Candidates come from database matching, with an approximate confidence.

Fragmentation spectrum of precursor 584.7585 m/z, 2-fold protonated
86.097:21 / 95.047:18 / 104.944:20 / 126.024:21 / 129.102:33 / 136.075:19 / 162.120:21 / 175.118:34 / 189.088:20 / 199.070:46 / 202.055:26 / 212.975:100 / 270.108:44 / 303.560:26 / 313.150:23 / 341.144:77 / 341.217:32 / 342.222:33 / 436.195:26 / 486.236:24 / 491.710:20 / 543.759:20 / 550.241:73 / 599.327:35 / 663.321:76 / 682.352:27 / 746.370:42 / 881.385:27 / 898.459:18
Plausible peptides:
1) ESAAM(+15.99)LNNM(+15.99)R: 0.99
Mods: oxidation on M5 and oxidation on M9 | Monoisotopic mass: 1167.5012 Da | From protein: Solute carrier family 12 member 6 (SLC12A6, F1N2X1) | Location: 310-319 | Protein's organism: Bos taurus
Marked peaks: y1 = 175.118, y3 = 436.195, y4 = 550.241, y5 = 663.321, y7 = 881.385, y4-CH4SO = 486.236, y5-CH4SO = 599.327, b2-H2O = 199.070, b3-H2O = 270.108, b4-H2O = 341.144, a2 = 189.088, L/I immonium = 86.097

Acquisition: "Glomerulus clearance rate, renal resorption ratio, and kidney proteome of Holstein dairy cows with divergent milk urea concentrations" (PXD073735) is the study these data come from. The sample under study is from Bos taurus. Conditions of this sample: strain: German Holstein; material: kidney cortex and medulla; medium: total mixed ration, 15% crude protein. Digest: trypsin. Which instrument? Q Exactive HF.